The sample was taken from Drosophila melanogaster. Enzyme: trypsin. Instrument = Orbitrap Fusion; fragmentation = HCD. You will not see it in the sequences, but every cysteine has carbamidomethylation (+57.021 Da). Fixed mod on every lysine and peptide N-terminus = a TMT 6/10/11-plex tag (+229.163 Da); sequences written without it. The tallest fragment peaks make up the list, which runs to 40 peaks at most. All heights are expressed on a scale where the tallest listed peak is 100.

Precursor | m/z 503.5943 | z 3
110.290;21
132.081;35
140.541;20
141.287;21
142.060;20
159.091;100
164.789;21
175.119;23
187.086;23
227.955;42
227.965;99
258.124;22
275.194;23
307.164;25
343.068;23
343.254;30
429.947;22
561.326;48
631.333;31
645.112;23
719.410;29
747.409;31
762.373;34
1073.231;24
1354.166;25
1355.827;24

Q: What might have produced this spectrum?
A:
- IMSWMQAWAR, 99%

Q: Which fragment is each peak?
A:
  159.091 imm. W
  175.119 y(1)
  343.254 b(1)
  561.326 b(3)
  631.333 y(5)
  719.410 a(4)
  747.409 b(4)
  762.373 y(6)

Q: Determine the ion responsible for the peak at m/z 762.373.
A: m/z 762.373 = y(6); the last 6 residues (MQAWAR), charge 1+.

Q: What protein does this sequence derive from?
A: Myosin heavy chain, muscle (Mhc, P05661), residues 783 to 792 (shared; other genes: 2).

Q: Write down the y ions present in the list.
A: y1, y5 and y6.

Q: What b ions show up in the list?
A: b1, b3 and b4.